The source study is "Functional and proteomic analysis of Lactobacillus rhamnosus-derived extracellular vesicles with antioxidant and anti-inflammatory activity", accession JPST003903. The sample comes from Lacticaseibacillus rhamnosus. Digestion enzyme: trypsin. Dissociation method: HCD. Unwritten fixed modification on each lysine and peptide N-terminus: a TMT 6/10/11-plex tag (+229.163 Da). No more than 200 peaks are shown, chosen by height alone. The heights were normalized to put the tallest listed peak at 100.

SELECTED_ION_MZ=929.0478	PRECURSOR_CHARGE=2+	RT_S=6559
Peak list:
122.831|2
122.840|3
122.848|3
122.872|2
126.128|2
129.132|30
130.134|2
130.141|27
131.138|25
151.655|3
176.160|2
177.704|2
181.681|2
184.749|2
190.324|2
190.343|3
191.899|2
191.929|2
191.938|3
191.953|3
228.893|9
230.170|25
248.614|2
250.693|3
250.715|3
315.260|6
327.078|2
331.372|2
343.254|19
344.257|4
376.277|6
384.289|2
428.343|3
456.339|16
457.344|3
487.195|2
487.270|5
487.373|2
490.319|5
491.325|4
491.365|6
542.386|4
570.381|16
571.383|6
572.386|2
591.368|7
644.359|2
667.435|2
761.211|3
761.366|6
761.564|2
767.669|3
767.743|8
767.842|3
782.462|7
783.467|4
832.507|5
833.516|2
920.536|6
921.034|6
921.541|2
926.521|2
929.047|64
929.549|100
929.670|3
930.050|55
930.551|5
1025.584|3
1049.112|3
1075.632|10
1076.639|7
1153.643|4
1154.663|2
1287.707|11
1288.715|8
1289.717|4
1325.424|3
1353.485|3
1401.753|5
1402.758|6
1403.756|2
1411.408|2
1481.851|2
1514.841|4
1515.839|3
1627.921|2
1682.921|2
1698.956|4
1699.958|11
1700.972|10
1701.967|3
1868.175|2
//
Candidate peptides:
1) LINPDGSVQLTNK 0.99
Chemical formula: C76[13C]8H143N19[15N]2O25; Calculated mass: 1856.0773 Da; Matched intensity: 78%; Cleavages seen: 11 of 12; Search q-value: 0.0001; Source protein: WelF (welF, Q58Z25); Neutral mass: 1856.081 Da
Annotation: tag reporter at 126.128; tag reporter at 129.132; tag reporter at 130.134; tag reporter at 130.141; tag reporter at 131.138; cleaved tag at 230.170; a1 at 315.260; b1 at 343.254; b1 isotope at 344.257; y1 at 376.277; a2 at 428.343; b2 at 456.339; b2 isotope at 457.344; y2 at 490.319; a3 at 542.386; b3 at 570.381; b3 isotope at 571.383; b3 2nd isotope at 572.386; y3 at 591.368; y10++ at 644.359; b4 at 667.435; b5 at 782.462; b5 isotope at 783.467; y5 at 832.507; y5 isotope at 833.516; p-NH3++ at 920.536; p-NH3++ isotope at 921.034; p-NH3++ 2nd isotope at 921.541; b7 at 926.521; p++ at 929.047; p++ isotope at 929.549; p++ 2nd isotope at 930.050; p++ 3rd isotope at 930.551; b8 at 1025.584; y8 at 1075.632; y8 isotope at 1076.639; b9 at 1153.643; y10 at 1287.707; y10 isotope at 1288.715; y10 2nd isotope at 1289.717; y11 at 1401.753; y11 isotope at 1402.758; y11 2nd isotope at 1403.756; y12 at 1514.841; y12 isotope at 1515.839